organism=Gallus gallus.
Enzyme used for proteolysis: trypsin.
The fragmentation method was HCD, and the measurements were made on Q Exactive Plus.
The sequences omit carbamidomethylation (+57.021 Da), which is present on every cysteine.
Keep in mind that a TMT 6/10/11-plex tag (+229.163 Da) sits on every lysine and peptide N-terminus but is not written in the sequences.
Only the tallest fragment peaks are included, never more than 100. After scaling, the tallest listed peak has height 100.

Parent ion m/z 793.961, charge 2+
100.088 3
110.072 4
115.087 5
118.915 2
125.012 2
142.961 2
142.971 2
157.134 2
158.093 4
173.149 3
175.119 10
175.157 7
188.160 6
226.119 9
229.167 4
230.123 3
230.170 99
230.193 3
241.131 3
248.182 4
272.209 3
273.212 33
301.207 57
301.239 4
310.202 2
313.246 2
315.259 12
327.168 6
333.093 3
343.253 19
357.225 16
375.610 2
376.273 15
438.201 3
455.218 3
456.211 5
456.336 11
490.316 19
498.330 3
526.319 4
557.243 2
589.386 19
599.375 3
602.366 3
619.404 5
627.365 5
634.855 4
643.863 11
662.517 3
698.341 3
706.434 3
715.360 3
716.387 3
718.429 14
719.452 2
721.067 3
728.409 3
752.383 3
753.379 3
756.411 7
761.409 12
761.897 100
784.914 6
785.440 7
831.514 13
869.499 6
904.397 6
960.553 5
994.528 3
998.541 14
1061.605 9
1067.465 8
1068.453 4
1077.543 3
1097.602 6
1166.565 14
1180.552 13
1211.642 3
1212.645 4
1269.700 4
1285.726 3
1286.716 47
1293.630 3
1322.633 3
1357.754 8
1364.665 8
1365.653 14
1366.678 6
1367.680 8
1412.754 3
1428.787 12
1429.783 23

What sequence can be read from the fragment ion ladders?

The precursor at m/z 793.961 with charge 2+ has a neutral mass of 1585.907 Da.

The y-ion series, read from the C-terminus, with a start of 19.018 (water plus a proton):
y1 376.273: +357.255 = K(+229.16)
y2 490.316: +114.043 = N
y3 589.386: +99.070 = V
y4 718.429: +129.043 = E
y5 831.514: +113.085 = L/I
y6 960.553: +129.039 = E
y7 1061.605: +101.052 = T
y9 1286.716: +225.111 = maybe P + Q; order not shown
From the last y ion up to MH+: 300.20 = A with the terminal +229.16

b series, N-terminal end first, starting from the mass of a proton (1.007):
b1 301.207: +300.200 = A with the terminal +229.16
b3 526.319: +225.112 = maybe P + Q; order not shown
b4 627.365: +101.046 = T
b5 756.411: +129.046 = E
b6 869.499: +113.088 = L/I
b7 998.541: +129.042 = E
b8 1097.602: +99.061 = V
b9 1211.642: +114.040 = N
Spacing between the final b ion and MH+ minus water: 357.26 = K(+229.16)

Combined: A[gap 225.112]TELEVNK. These steps give only the mass of each gap. Read L as L or I.

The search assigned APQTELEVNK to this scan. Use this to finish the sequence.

The gap of 225.112 is PQ, calculated 225.111.
The whole peptide comes to 1585.908 Da, against 1585.907 measured.

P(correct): 0.99
Labelled peaks: y1 at 376.27, y2 at 490.32, y3 at 589.39, y4 at 718.43, y5 at 831.51, y6 at 960.55, y7 at 1061.61, y9 at 1286.72, y9^2 at 643.86, b1 at 301.21, b3 at 526.32, b4 at 627.37, b5 at 756.41, b6 at 869.50, b7 at 998.54, b8 at 1097.60, b9 at 1211.64, y9-NH3 at 1269.70, y9-H2O^2 at 634.86, a1 at 273.21, a3 at 498.33, a4 at 599.38, a5 at 728.41, precursor-NH3^2 at 785.44, PQT internal at 327.17, PQTE internal at 456.21, cleaved tag at 230.17, b9 iso1 at 1212.65
Likely also present: ILYSQCGDVM(ox)R, charge 2, m/z 793.90; its peaks: y1 at 175.12, b2 at 456.34, b3 at 619.40, b4 at 706.43, b6 at 994.53, b8 at 1166.57